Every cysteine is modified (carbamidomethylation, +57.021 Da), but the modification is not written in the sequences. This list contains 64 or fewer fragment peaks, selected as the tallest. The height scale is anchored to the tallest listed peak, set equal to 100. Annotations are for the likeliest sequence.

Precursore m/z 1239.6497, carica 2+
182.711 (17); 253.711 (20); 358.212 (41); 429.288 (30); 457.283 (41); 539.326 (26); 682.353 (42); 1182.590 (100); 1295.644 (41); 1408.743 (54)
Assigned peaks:
m/z 682.353: y6
m/z 1182.590: y11
m/z 1295.644: y12
m/z 1408.743: y13
m/z 457.283: b4
m/z 358.212: y3-NH3
m/z 429.288: a4
Likeliest peptide: VPLFVNEGDVLIINTGDGSYISR
Posterior probability: 60%
Other candidates: something else, probability 40%

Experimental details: Organism: Staphylococcus aureus. The protease here was trypsin. Analysis was carried out on Orbitrap Fusion Lumos.